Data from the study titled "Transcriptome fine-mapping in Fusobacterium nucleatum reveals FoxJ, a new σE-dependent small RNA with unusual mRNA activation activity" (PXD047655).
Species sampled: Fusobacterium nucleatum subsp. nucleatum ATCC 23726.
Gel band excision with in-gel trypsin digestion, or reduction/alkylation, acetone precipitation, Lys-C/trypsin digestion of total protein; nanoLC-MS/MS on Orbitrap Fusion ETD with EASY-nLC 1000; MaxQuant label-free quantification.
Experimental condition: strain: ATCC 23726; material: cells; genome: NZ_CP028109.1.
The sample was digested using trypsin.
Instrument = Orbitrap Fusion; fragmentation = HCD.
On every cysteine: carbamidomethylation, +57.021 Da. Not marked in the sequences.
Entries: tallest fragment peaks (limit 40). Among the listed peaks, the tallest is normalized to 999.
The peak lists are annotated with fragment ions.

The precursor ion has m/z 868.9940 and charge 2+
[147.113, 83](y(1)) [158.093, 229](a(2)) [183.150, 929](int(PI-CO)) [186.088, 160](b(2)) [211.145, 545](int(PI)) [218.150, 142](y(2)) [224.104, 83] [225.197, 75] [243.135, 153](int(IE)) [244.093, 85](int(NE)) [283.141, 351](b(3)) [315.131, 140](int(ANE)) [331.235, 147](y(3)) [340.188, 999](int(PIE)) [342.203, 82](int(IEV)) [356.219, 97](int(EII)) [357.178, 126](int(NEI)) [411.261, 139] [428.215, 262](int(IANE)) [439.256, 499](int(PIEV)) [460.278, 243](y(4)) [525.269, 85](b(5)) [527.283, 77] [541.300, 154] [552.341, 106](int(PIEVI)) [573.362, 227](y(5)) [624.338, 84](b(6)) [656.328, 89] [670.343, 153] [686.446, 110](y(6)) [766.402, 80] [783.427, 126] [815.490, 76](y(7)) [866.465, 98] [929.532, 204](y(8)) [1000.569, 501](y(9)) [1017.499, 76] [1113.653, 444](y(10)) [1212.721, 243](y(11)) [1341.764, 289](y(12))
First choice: NAPIEVIANEIIELAK (high)
Modifications: none | Chemical formula: C78H133N19O25 | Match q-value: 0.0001 | Measured neutral mass: 1735.973 Da | Order not shown by the fragments: N1-A2